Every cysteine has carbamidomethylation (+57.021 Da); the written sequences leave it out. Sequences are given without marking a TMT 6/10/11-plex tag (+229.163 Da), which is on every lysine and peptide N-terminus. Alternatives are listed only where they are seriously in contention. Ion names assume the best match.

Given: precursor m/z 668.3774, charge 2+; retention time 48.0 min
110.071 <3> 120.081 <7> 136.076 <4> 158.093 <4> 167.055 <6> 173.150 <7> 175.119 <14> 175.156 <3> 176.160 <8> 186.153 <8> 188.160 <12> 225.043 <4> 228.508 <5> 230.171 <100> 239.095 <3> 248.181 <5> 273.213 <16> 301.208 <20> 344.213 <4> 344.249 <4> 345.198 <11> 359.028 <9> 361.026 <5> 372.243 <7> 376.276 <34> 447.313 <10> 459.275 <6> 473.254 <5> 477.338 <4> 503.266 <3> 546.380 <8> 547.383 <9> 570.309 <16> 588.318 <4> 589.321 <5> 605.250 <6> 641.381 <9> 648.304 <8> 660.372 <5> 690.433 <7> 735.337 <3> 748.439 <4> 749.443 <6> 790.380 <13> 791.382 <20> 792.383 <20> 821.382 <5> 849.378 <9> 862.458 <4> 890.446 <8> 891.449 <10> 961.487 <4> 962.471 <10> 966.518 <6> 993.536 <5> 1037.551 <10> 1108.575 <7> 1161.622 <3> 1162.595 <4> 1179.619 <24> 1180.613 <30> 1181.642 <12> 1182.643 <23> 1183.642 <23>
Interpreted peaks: whole tag = 230.17, a1 = 273.21, b1 = 301.21, a2 = 344.25, b2 = 372.24, y1 = 376.28, y2 = 447.31, b3 = 459.28, y3 = 546.38, b4-H2O = 570.31, b4 = 588.32, y5 = 748.44, b6 = 790.38
Best hit: AASESDVAK
Conf.: 99%
Could also be: n/a
Modified residues: only the fixed ones
Elemental formula: C51[13C]8H100N12[15N]2O20
Intensity explained: 36%
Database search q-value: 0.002
Protein match: Large ribosomal subunit protein uL13B (RPL16B, P26785)
Measured neutral mass: 1334.740 Da

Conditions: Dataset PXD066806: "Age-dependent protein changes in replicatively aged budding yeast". The sample was obtained from Saccharomyces cerevisiae. The sample: strain: BY4743 (diploid); material: isolated nuclei. Enzymatic digestion was performed using trypsin. Spectrometer: Q Exactive.